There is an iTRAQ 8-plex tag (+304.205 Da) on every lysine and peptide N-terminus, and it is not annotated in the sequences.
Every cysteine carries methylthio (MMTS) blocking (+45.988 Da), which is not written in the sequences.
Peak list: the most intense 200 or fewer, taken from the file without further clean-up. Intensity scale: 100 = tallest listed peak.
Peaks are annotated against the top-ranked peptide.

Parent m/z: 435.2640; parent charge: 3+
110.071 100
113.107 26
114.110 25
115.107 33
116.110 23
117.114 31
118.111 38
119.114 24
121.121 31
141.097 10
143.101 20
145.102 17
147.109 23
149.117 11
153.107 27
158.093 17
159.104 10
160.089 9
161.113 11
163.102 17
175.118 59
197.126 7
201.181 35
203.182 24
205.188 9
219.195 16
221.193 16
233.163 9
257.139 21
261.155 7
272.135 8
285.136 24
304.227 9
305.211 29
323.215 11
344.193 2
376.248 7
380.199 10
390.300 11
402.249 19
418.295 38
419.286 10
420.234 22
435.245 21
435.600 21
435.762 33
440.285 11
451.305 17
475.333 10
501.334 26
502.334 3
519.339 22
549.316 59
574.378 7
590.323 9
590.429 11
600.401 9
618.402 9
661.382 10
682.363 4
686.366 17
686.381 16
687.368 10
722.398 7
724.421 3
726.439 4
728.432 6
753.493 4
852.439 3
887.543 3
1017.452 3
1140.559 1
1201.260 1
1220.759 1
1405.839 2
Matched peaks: y1 (175.12), y3 (402.25), y4 (549.32), y5 (686.38), b1 (418.30), b2 (519.34), b3 (618.40), y1-NH3 (158.09), y2-NH3 (272.14), b2-H2O (501.33), b3-H2O (600.40), a1 (390.30), a3 (590.43), int. HF-CO (257.14), int. HF (285.14), imm. H (110.07), intact tag (305.21), tag reporter (113.11), tag reporter (114.11), tag reporter (115.11), tag reporter (116.11), tag reporter (117.11), tag reporter (118.11), tag reporter (119.11), tag reporter (121.12), b2-H2O+i (502.33)
Leading candidate: ITVHFINR
Confidence: 0.99
Not ruled out: none
Molecular formula: C53[13C]7H98N17[15N]O14 | Mass error: -1.0 ppm | Share of listed intensity explained: 56% | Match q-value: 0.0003 | Source protein: Adrenodoxin, mitochondrial (FDX1, P10109) | Protein positions: 67-74 | Organism: Homo sapiens | Neutral mass: 1302.770 Da | Residues the ladder does not order: I6-N7

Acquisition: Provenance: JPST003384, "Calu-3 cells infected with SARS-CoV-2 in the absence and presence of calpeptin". The sample material stems from Homo sapiens. Experimental condition: strain: Calu-3; material: cells. Proteolytic enzyme: trypsin. The instrument in this experiment was TripleTOF 5600.